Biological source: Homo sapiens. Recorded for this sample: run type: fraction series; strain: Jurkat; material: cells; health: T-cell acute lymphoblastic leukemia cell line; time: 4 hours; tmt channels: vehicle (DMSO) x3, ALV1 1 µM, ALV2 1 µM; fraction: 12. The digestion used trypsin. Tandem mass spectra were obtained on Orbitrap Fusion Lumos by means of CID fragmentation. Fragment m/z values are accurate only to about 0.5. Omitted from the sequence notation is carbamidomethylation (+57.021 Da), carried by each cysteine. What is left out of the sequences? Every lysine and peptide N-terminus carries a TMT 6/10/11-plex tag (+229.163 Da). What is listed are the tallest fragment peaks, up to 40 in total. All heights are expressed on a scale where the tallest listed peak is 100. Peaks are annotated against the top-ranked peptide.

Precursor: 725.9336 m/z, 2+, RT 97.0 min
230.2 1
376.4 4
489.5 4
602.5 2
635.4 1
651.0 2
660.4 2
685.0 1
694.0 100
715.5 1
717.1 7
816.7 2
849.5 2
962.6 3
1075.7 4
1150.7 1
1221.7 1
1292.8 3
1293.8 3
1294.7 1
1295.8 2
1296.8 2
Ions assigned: 376.4 y_1 +K, 489.5 y_2 +L, 602.5 y_3 +I, 816.7 y_5 +TL, 635.4 b_3 +EM[+15.9949]E, 849.5 b_5 +TL, 962.6 b_6 +I, 1075.7 b_7 +L, 717.1 prec-H2O++
Candidate sequences:
#1 EM[+15.9949]ETLILK [high, 90%]
PTMs: oxidation on M2
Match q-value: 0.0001
From protein: G2/mitotic-specific cyclin-B2 (CCNB2, O95067)
Location: 248-255
Species: Homo sapiens
Observed mass: 1449.853 Da
Residues whose order the peaks leave open: E1-E3, T4-L5